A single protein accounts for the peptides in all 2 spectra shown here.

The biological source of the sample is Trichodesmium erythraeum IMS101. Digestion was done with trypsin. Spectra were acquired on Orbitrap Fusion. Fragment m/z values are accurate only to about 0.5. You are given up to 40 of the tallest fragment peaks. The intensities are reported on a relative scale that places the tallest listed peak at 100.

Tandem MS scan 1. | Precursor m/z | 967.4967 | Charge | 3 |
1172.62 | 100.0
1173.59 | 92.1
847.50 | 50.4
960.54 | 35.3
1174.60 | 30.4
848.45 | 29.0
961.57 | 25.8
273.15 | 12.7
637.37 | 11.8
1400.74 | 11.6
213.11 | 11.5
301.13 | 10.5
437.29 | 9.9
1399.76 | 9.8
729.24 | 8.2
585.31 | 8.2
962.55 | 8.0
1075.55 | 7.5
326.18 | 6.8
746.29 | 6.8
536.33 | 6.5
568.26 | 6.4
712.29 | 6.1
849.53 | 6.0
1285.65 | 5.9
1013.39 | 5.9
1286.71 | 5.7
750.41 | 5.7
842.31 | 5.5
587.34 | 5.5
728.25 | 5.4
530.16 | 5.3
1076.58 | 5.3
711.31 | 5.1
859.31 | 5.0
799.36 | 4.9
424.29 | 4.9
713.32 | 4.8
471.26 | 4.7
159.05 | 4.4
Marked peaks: 437.29 = y3 +VYR, 536.33 = y4 +V, 637.37 = y5 +T, 750.41 = y6 +I, 847.50 = y7 +P, 424.29 = y7^2, 960.54 = y8 +L, 1075.55 = y9 +D, 1172.62 = y10 +P, 1285.65 = y11 +L, 1399.76 = y12 +N, 301.13 = b2 +NW, 530.16 = b4 +ND, 746.29 = b6 +SE, 859.31 = b7 +I, 728.25 = b6-H2O, 729.24 = b6-NH3, 842.31 = b7-NH3, 1013.39 = b9-H2O, 799.36 = b15-H2O^2, 273.15 = a2, 159.05 = immonium W, 848.45 = y7 isotope, 961.57 = y8 isotope, 1076.58 = y9 isotope, 1173.59 = y10 isotope, 1286.71 = y11 isotope
Proposed peptides:
#1 NWNDSEIATINSGVNLPDLPITVVYR (99%)

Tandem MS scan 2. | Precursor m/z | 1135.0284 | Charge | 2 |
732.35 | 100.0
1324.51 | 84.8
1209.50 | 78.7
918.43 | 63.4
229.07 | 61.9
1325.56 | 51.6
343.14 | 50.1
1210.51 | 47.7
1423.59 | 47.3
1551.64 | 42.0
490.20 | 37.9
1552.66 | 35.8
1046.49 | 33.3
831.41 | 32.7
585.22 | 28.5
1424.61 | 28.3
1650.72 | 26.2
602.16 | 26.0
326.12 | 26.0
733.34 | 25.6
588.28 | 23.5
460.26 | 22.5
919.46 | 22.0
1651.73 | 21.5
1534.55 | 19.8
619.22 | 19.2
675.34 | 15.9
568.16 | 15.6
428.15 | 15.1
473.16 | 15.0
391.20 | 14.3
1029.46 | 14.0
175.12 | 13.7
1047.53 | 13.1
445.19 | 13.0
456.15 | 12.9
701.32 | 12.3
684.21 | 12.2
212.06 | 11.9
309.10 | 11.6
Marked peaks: 175.12 = y1 +R, 460.26 = y4 +GVE, 588.28 = y6 +GA, 675.34 = y7 +S, 732.35 = y8 +G, 831.41 = y9 +V, 918.43 = y10 +S, 1046.49 = y11 +Q, 1209.50 = y12 +Y, 1324.51 = y13 +D, 1423.59 = y14 +V, 1551.64 = y15 +Q, 1650.72 = y16 +V, 229.07 = b2 +NN, 343.14 = b3 +N, 490.20 = b4 +F, 619.22 = b5 +E, 1029.46 = y11-NH3, 212.06 = b2-NH3, 326.12 = b3-NH3, 473.16 = b4-NH3, 602.16 = b5-NH3, 701.32 = b6-NH3, 733.34 = y8 isotope, 919.46 = y10 isotope, 1047.53 = y11 isotope, 1210.51 = y12 isotope, 1325.56 = y13 isotope, 1424.61 = y14 isotope, 1552.66 = y15 isotope, 1651.73 = y16 isotope
Proposed peptides:
#1 NNNFEVQVDYQSVGSGAGVER (99%)

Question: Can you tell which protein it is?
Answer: Phosphate-binding protein (Tery_3534, Q10YQ2).

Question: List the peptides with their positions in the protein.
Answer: NNNFEVQVDYQSVGSGAGVER (65-85), NWNDSEIATINSGVNLPDLPITVVYR (151-176).

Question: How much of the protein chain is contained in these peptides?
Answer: 47 of 361 residues (13%).